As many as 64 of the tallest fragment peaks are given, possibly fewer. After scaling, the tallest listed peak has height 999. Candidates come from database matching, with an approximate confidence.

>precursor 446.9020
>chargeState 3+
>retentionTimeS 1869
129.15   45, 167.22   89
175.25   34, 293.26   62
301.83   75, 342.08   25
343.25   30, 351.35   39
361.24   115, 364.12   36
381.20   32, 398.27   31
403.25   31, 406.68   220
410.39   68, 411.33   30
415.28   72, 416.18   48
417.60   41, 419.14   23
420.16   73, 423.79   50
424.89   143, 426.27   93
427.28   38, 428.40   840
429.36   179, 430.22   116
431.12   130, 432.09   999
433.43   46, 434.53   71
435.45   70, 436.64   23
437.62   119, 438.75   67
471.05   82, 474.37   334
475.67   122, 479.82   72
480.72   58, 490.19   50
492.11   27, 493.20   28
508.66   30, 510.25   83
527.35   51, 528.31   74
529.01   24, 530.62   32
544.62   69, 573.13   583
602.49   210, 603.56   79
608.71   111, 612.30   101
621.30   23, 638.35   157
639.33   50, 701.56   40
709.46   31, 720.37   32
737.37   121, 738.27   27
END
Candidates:
1. (cam)-HGEEQVKIWR [favoured]
2. H(cam)GEEQVKIWR [outside chance]
Source protein: Phosphoglycerate mutase 2 (Pgam2, O70250) | Position in protein: 107-116 | Organism: Mus musculus | Observed mass: 1337.684 Da
Fragment matches (best match): {"a1": 167.22, "y1": 175.25, "y5++": 351.35, "y2": 361.24, "b3": 381.20, "y6++": 415.28, "y7-H2O++": 471.05, "y3": 474.37, "y7++": 479.82, "b4": 510.25, "y9++": 573.13, "y4": 602.49, "y4 13C": 603.56, "b5": 638.35, "b5 13C": 639.33, "y5": 701.56, "b6": 737.37, "b6 13C": 738.27}

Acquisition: Sample origin: Mus musculus. Enzymatic digestion was performed using trypsin. Recorded with CID fragmentation (instrument: LTQ Orbitrap Elite). Fragment masses are of low resolution, good to about 0.5 m/z.